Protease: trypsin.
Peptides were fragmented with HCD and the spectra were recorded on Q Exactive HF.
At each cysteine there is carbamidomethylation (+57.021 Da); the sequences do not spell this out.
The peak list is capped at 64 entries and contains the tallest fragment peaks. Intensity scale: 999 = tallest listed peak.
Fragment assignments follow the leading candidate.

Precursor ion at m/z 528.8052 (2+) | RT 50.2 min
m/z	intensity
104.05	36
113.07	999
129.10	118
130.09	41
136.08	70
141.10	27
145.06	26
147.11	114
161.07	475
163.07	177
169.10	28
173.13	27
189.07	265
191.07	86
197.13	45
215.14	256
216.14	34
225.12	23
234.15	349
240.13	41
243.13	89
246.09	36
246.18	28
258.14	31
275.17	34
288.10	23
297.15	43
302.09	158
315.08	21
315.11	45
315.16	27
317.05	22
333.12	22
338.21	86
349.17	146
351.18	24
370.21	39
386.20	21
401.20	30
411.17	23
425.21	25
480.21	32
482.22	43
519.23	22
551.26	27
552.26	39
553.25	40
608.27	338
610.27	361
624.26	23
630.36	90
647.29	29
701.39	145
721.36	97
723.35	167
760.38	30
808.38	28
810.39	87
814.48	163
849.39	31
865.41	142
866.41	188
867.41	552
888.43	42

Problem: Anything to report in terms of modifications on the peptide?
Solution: No, there is none to report.

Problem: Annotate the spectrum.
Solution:
- a2, 215.14
- y7, 814.48
- y6, 701.39
- y1-H2O, 129.10
- y1, 147.11
- y5, 630.36
- b2, 243.13
- b3-H2O, 338.21
- y1-NH3, 130.09
- y2, 275.17
- y2-NH3, 258.14
- b2-H2O, 225.12

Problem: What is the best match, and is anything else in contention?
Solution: EILANQLQK
How sure: confident
Likely interfering peptide: GMGSLGAMDSK, 2+, precursor 527.24. Ions: b2 189.07, y2 234.15, b3 246.09, b4 333.12, y3 349.17, y4 480.21, y6 608.27, y7 721.36, y9 865.41